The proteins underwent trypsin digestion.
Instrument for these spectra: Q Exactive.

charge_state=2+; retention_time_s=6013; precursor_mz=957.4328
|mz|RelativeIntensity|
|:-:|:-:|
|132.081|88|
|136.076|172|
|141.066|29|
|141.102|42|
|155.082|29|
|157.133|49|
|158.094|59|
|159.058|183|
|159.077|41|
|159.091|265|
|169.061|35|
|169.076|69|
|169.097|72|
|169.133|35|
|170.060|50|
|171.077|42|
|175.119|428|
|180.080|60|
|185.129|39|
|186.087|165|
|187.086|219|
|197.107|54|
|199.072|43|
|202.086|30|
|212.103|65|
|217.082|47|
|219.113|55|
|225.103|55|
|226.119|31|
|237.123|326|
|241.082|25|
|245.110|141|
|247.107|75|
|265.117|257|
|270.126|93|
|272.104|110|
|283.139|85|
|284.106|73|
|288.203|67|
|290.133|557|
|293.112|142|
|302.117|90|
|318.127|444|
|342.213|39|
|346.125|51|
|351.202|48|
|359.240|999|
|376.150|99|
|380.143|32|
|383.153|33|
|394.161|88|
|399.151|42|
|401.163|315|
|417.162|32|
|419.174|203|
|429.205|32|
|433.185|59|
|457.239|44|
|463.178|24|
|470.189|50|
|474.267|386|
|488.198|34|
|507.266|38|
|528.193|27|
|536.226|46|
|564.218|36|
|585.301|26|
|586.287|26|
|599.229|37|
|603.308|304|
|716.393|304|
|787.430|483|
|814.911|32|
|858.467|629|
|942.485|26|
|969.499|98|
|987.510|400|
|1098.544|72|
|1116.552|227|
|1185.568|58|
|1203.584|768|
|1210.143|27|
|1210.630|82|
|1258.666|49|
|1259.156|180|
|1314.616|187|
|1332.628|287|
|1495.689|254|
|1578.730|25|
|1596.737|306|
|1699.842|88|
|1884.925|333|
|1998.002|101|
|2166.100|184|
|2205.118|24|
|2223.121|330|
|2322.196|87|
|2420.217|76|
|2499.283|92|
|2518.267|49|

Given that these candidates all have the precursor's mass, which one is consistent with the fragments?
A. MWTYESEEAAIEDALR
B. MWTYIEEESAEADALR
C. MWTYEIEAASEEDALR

Option A.

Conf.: firm
Peak labels: [(136.076, "imm(Y)"), (157.133, "internal AI-CO"), (158.094, "y1-NH3"), (159.091, "imm(W)"), (175.119, "y1"), (185.129, "internal AI"), (199.072, "internal ES-H2O"), (217.082, "internal ES"), (237.123, "internal TY-CO"), (247.107, "internal TY-H2O"), (265.117, "internal TY"), (288.203, "y2"), (290.133, "a2"), (293.112, "internal YE"), (318.127, "b2"), (342.213, "y3-NH3"), (346.125, "internal ESE"), (359.240, "y3"), (376.150, "internal TYE-H2O"), (380.143, "internal YES"), (394.161, "internal TYE"), (401.163, "b3-H2O"), (417.162, "internal SEEA"), (419.174, "b3"), (457.239, "y4-NH3"), (474.267, "y4"), (585.301, "y5-H2O"), (586.287, "y5-NH3"), (603.308, "y5"), (716.393, "y6"), (787.430, "y7"), (858.467, "y8"), (969.499, "y9-H2O"), (987.510, "y9"), (1098.544, "y10-H2O"), (1116.552, "y10"), (1185.568, "y11-H2O"), (1203.584, "y11"), (1314.616, "y12-H2O"), (1332.628, "y12"), (1495.689, "y13"), (1578.730, "y14-H2O"), (1596.737, "y14")]